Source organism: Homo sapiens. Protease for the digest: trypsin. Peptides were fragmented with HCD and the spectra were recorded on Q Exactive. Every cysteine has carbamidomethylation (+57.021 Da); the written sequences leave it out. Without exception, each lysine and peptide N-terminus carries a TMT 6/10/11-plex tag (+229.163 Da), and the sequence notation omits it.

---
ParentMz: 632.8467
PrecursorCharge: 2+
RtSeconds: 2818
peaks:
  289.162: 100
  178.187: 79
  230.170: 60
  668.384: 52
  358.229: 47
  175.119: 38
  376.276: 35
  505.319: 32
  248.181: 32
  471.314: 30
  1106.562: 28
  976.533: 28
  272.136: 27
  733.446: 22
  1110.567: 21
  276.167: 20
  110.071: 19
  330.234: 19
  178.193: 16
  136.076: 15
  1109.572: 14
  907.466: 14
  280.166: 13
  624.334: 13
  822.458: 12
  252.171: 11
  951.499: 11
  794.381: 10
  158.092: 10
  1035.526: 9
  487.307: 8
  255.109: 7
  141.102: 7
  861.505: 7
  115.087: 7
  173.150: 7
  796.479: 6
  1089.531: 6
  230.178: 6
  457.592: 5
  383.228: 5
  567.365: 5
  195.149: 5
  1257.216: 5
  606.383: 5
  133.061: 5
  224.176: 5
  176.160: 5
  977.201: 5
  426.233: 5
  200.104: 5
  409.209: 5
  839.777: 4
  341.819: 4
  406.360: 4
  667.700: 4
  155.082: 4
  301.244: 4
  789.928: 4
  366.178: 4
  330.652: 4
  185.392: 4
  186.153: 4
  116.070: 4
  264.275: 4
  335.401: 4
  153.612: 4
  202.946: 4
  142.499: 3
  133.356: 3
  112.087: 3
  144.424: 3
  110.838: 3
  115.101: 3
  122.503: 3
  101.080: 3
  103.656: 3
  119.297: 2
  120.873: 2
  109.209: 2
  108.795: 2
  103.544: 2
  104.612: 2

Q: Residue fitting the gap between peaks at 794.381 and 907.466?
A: Observed difference: 113.085. Matching residue: leucine or isoleucine (L/I). Residue mass: 113.084.

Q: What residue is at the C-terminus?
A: Arginine [R].

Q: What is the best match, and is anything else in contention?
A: QLYVQDNR
Reliability: probable, 95%

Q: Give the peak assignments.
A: 112.087 -> R-17 immonium | 136.076 -> Y immonium | 158.092 -> y1-17 | 175.119 -> y1 | 230.170 -> intact tag | 272.136 -> y2-17 | 289.162 -> y2 | 330.234 -> a1 | 358.229 -> b1 | 471.314 -> b2 | 606.383 -> a3 | 624.334 -> precursor-17^2+ | 733.446 -> b4 | 794.381 -> y6 | 861.505 -> b5 | 907.466 -> y7 | 976.533 -> b6

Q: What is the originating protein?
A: Dedicator of cytokinesis protein 1 (DOCK1, Q14185), residues 105 to 112.

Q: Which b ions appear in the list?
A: b1, b2, b4, b5 and b6.